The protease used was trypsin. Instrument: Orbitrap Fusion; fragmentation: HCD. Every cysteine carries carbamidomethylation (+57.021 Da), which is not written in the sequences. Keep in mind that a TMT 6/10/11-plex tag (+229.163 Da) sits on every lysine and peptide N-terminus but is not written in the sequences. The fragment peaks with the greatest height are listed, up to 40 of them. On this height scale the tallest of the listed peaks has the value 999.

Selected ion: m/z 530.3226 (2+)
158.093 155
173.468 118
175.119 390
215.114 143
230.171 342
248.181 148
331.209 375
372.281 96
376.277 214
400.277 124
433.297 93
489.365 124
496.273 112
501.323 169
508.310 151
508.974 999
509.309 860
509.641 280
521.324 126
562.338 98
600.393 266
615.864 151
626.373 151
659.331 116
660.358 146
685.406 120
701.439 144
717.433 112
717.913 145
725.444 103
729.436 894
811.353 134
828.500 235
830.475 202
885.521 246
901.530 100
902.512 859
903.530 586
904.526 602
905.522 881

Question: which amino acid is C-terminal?
Arginine, symbol R.

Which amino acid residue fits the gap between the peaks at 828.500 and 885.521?
A difference of 57.021 is observed; it matches glycine (G), residue mass 57.021.

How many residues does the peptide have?
8 residues.

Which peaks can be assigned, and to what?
[(175.119, "y1"), (331.209, "y3"), (400.277, "b2"), (501.323, "b3"), (600.393, "b4"), (729.436, "b5"), (828.500, "b6"), (885.521, "b7"), (158.093, "y1-17"), (215.114, "y2-17"), (372.281, "a2"), (701.439, "a5"), (230.171, "tag ion")]

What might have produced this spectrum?
GITVEVGR
Reliability: near certain

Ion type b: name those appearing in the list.
b2, b3, b4, b5, b6 and b7.

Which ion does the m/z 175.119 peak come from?
m/z: 175.119 | Ion: y1 | Description: the last residue (R), charge 1+